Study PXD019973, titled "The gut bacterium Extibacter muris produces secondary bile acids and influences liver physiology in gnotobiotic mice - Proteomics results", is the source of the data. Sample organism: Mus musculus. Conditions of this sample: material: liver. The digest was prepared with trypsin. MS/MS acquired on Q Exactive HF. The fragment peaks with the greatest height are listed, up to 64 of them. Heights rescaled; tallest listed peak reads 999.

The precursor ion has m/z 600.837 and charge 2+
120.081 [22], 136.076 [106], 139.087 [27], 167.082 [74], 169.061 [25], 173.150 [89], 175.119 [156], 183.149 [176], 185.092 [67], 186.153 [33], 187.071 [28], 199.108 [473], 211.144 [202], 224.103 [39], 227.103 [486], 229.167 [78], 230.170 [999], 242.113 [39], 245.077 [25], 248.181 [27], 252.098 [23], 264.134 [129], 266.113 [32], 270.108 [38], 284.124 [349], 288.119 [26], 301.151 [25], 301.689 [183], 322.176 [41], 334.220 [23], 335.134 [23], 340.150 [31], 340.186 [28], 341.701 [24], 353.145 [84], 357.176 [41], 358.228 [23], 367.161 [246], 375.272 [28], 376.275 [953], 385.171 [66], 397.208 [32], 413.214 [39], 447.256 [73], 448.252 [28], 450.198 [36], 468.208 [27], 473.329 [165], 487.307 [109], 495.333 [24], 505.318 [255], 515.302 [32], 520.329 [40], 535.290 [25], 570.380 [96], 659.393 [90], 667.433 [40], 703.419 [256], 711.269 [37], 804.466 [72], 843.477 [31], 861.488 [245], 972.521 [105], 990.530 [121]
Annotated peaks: 183.15 -> a2, 211.14 -> b2, 230.17 -> tag ion, 266.11 -> int. PEG-H2O, 270.11 -> int. EGT-H2O, 284.12 -> int. PEG, 288.12 -> int. EGT, 322.18 -> b3-H2O, 340.19 -> b3, 357.18 -> int. GTTP, 376.28 -> y1, 385.17 -> int. PEGT, 397.21 -> b4, 487.31 -> y2-H2O, 505.32 -> y2, 535.29 -> y8-H2O²⁺, 703.42 -> y4, 804.47 -> y5, 843.48 -> y6-H2O, 861.49 -> y6, 972.52 -> y7-H2O, 990.53 -> y7
Peptide: LPEGTTPEK(tmt) (confidence 99%)
Modified residues: a TMT 6/10/11-plex tag on K9
Molecular formula: C50[13C]4H90N11[15N]O18
Monoisotopic mass: 1199.6601 Da
Share of listed intensity explained: 56%
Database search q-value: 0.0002
Protein: Serotransferrin (Tf, Q921I1)
Taxon: Mus musculus
Neutral mass: 1199.659 Da
Order taken from the database: L1-P2, T6-P7